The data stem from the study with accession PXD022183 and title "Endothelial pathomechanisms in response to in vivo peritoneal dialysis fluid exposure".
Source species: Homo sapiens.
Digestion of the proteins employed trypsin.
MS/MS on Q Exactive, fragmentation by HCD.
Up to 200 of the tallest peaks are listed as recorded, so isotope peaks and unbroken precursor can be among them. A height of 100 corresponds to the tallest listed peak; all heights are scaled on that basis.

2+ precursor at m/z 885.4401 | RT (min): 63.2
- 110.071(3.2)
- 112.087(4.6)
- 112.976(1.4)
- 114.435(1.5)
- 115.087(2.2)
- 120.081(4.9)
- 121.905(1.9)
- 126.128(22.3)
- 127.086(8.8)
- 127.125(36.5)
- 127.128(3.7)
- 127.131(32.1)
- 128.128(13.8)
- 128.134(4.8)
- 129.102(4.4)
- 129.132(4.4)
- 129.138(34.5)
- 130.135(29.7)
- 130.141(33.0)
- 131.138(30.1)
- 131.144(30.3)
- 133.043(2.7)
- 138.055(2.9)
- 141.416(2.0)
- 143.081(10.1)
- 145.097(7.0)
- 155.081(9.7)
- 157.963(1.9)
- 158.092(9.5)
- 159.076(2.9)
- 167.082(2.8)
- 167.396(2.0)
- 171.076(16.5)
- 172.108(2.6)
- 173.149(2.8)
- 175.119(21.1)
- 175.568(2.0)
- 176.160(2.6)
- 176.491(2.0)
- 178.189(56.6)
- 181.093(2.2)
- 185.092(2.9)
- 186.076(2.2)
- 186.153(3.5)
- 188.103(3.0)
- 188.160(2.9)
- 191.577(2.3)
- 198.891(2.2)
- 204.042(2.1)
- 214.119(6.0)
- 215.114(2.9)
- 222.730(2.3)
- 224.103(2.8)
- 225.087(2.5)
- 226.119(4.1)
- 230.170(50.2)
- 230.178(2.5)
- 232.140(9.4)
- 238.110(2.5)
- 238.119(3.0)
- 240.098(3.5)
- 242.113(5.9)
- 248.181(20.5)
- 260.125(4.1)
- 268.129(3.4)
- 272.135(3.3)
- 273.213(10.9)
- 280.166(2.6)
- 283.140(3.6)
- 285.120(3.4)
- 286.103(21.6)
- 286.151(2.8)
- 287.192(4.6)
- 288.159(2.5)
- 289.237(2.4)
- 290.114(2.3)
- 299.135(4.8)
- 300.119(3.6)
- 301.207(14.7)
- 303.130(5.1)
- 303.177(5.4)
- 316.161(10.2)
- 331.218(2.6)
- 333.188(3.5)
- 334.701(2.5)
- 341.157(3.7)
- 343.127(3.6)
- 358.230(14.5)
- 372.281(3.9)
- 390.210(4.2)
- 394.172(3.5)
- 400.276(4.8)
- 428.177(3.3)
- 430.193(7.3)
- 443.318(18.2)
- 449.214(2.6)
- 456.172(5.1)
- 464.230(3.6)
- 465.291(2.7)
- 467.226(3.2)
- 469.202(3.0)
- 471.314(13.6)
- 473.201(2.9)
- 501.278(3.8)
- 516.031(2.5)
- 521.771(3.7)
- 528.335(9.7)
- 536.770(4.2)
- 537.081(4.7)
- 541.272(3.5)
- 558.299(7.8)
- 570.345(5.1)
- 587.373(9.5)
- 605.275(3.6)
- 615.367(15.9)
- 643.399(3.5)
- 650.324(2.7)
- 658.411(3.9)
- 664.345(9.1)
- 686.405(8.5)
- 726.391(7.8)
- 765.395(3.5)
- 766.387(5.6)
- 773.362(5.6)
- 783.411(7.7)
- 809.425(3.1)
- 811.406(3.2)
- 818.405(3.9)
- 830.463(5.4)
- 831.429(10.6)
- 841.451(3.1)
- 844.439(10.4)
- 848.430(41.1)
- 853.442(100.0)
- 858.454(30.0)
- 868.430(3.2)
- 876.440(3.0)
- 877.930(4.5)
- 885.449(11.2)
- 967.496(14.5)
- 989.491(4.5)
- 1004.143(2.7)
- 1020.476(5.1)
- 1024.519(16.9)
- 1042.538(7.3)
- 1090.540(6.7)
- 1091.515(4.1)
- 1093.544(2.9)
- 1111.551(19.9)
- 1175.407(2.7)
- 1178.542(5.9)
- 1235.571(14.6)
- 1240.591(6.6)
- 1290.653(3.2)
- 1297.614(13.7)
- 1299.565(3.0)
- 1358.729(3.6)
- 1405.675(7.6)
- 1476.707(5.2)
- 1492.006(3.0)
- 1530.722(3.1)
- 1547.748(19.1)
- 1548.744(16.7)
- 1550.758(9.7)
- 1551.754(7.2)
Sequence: [TMT6plex]-AGLGSAGDM[Oxidation]TLSMTGR (55%) / [TMT6plex]-AGLGSAGDMTLSM[Oxidation]TGR (40%)
Too few site-determining ions to place the modification firmly.
Organism: Homo sapiens; Measured neutral mass: 1768.866 Da
Assignments, taking the likeliest candidate:
| m/z | ion |
|---|---|
| 112.087 | immonium R-NH3 |
| 126.128 | reporter |
| 127.125 | reporter |
| 127.128 | reporter |
| 127.131 | reporter |
| 128.128 | reporter |
| 128.134 | reporter |
| 129.132 | reporter |
| 129.138 | reporter |
| 130.135 | reporter |
| 130.141 | reporter |
| 131.138 | reporter |
| 131.144 | reporter |
| 158.092 | y(1)-NH3 |
| 175.119 | y(1) |
| 215.114 | y(2)-NH3 |
| 230.170 | intact tag |
| 232.140 | y(2) |
| 273.213 | a(1) |
| 301.207 | b(1) |
| 316.161 | y(3)-NH3 |
| 333.188 | y(3) |
| 358.230 | b(2) |
| 443.318 | a(3) |
| 464.230 | y(4) |
| 471.314 | b(3) |
| 528.335 | b(4) |
| 587.373 | a(5) |
| 615.367 | b(5) |
| 658.411 | a(6) |
| 664.345 | y(6) |
| 686.405 | b(6) |
| 765.395 | y(7) |
| 830.463 | a(8) |
| 848.430 | y(8)-CH4SO |
| 853.442 | p-CH4SO^2 |
| 858.454 | b(8) |
| 876.440 | p-H2O^2 |
| 1020.476 | y(10)-CH4SO |
| 1042.538 | b(10)-CH4SO |
| 1091.515 | y(11)-CH4SO |
| 1178.542 | y(12)-CH4SO |
| 1235.571 | y(13)-CH4SO |
| 1299.565 | y(13) |
| 1405.675 | y(15)-CH4SO |